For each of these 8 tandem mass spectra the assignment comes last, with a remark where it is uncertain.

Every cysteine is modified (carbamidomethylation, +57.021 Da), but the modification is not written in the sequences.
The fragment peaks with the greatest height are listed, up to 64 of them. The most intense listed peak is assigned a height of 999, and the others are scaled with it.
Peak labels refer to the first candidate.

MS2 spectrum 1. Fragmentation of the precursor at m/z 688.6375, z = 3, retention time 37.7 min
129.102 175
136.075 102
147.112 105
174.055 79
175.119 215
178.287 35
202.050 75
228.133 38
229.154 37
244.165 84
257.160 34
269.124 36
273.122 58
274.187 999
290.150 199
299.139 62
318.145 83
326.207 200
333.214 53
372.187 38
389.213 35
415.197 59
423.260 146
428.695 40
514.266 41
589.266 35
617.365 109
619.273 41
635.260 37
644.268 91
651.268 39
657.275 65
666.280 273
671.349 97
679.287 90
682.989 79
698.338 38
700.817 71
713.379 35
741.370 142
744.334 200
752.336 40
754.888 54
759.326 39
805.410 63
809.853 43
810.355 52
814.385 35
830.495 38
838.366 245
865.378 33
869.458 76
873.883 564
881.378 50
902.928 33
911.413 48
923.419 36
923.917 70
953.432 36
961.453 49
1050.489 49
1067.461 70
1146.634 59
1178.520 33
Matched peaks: none
Top candidate: no confident match

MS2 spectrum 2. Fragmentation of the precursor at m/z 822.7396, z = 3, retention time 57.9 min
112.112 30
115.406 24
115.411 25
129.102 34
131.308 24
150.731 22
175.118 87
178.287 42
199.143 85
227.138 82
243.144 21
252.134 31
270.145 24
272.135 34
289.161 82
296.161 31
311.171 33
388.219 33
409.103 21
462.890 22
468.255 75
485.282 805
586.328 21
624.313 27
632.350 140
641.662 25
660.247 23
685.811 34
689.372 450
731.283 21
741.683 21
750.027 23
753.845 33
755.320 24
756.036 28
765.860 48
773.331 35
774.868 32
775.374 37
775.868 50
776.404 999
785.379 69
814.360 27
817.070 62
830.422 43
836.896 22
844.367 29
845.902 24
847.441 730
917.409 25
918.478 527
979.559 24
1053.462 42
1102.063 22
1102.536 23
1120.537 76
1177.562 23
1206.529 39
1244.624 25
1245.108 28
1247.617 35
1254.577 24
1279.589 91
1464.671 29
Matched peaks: none
Top candidate: none found

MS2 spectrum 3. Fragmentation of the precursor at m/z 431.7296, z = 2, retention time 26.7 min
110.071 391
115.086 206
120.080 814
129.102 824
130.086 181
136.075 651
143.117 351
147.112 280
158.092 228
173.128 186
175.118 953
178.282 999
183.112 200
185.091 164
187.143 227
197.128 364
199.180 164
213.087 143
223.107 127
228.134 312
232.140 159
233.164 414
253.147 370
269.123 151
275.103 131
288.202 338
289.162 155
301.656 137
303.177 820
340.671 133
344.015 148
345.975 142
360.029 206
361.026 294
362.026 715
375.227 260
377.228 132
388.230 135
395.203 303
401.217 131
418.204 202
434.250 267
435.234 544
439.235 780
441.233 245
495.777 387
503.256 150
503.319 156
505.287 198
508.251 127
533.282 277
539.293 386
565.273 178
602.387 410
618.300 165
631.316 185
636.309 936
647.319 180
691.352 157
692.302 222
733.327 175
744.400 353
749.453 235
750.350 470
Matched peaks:
158.09	y1-NH3
175.12	y1
289.16	y2
647.32	y5
Top candidate: KSSDRNR
How sure: 30%
Next best: SKSRDGGR (prob. 20%); KSAQCLR (prob. 10%)
More than one peptide fits the precursor and some of the fragments.

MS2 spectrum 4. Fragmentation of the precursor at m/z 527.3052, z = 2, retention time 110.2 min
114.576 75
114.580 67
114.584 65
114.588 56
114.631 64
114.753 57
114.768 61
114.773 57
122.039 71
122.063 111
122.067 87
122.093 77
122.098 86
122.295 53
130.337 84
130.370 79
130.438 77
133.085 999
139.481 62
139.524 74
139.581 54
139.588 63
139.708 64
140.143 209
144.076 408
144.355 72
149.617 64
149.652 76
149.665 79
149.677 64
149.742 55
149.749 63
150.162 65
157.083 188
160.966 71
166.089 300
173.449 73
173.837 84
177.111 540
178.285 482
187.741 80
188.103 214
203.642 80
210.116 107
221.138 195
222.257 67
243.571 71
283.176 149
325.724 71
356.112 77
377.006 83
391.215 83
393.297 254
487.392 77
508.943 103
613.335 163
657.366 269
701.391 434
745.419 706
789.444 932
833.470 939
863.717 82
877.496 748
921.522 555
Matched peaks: none
Top candidate: no confident match

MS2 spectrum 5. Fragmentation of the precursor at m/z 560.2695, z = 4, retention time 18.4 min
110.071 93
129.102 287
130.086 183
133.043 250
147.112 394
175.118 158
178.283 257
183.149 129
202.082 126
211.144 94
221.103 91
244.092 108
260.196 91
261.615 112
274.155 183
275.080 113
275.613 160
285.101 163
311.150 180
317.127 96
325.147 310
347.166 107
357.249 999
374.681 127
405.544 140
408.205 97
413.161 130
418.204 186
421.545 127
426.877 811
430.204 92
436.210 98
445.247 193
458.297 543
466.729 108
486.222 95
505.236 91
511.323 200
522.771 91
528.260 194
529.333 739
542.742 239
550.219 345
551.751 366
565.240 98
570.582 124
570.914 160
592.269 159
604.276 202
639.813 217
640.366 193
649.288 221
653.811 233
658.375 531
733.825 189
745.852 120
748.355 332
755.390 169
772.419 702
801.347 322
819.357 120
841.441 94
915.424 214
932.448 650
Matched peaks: none
Top candidate: none found

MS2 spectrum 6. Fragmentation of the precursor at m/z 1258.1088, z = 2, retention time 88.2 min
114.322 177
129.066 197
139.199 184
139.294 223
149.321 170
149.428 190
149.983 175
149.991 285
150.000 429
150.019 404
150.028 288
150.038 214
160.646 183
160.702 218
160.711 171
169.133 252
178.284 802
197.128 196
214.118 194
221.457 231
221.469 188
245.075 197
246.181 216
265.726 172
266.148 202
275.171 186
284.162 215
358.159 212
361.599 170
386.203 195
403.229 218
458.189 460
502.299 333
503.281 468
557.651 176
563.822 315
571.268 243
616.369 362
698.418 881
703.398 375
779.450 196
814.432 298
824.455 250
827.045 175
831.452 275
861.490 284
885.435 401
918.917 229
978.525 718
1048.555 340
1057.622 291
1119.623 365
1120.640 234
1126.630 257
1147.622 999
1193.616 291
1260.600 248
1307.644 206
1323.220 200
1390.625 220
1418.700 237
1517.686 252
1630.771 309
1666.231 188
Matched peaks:
214.12	b2
275.17	y2
358.16	int DEI
386.20	y3-NH3
403.23	y3
458.19	b4
502.30	y4
571.27	b5
698.42	y6
885.44	b8
1260.60	y11
1517.69	y13
1630.77	y14
Top candidate: NVDEISNLIQEMNSDDPVVQQK
How sure: 90%
Molecular formula: C104H171N29O41S
Intensity explained: 22%
From protein: Tetratricopeptide repeat protein 12 (TTC12, Q9H892)

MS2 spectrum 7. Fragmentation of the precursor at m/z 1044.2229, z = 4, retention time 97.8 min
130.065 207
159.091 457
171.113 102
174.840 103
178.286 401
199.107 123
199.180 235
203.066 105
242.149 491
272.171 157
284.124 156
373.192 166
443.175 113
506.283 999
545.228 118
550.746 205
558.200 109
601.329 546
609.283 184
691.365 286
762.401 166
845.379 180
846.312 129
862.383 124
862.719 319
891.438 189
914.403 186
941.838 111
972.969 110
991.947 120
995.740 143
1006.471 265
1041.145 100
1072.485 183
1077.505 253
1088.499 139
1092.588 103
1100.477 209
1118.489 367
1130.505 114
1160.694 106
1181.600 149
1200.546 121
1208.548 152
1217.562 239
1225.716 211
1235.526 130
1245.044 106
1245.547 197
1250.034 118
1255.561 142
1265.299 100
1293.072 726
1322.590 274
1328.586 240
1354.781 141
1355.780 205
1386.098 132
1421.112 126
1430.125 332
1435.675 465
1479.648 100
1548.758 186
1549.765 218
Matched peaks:
159.09	imm. W
171.11	int PT-CO
199.11	int PT
203.07	int SD
242.15	b2
272.17	y2
284.12	int DAP
373.19	b3
443.18	int PTED
506.28	y4
558.20	int PTEDD
691.37	y6
762.40	y7
845.38	b8
862.38	y23+++
862.72	y23+++ isotope
891.44	y8
914.40	b9-H2O
1006.47	y9
1077.51	y10
1100.48	b10-H2O
1118.49	b10
1200.55	b11-NH3
1208.55	y11
1217.56	b11
1293.07	y23++
1322.59	y12
1328.59	y24++
1386.10	y25++
1421.11	y26-NH3++
1435.68	y13
1548.76	y14
1549.77	y14 isotope
Top candidate: LQMTGANESWVVSDAPTEDDMANYILNMADEAGQPHRP
How sure: 99%
Molecular formula: C176H269N49O63S3
Intensity explained: 61%
From protein: RING finger protein 141 (RNF141, Q8WVD5)

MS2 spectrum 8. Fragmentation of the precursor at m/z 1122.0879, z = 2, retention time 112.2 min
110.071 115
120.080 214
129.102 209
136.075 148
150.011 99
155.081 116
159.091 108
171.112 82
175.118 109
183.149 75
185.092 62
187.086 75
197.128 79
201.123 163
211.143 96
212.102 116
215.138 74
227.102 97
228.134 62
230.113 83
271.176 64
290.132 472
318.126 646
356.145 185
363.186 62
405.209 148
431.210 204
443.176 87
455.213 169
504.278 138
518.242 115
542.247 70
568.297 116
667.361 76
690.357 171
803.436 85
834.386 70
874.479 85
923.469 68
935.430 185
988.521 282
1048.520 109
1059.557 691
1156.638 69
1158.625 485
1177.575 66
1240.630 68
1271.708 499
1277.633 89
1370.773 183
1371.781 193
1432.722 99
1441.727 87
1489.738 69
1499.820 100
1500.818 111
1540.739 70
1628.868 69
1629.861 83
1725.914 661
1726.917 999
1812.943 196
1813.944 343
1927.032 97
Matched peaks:
159.09	imm. W
171.11	int VA
175.12	y1
185.09	int SP
201.12	int LS
227.10	int PE
290.13	a2
318.13	b2
356.15	int PEE
405.21	y3
431.21	b3
443.18	int SPEE
455.21	int PEEV
504.28	y4
518.24	b4
568.30	int PEEVL
667.36	int PEEVLV
690.36	y5
803.44	y6
874.48	y7
988.52	y8
1059.56	y9
1158.63	y10
1271.71	y11
1370.77	y12
1371.78	y12 isotope
1499.82	y13
1500.82	y13 isotope
1628.87	y14
1629.86	y14 isotope
1725.91	y15
1726.92	y15 isotope
1812.94	y16
1813.94	y16 isotope
Top candidate: MWLSPEEVLVANALWVTER
How sure: 90%
Molecular formula: C103H159N25O29S
Intensity explained: 74%
From protein: TBC1 domain family member 9B (TBC1D9B, Q66K14)

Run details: Material from Homo sapiens was analysed. The study asks how the lysosomal protein TMEM55B coordinates cellular responses to oxidative stress. GFP-tagged TMEM55B (wild type or the PPXY-motif mutant P66A) was immunoprecipitated from U2OS cells treated with or without sodium arsenite, and the interactors and ubiquitination sites of TMEM55B were identified by mass spectrometry. The sample: strain: U2OS; material: cells; genotype: overexpression of TMEM55B-GFP; extract: GFP immunoprecipitation, gel bands. Peptides were produced with trypsin as the protease. Instrument: Orbitrap Fusion Lumos; fragmentation: HCD.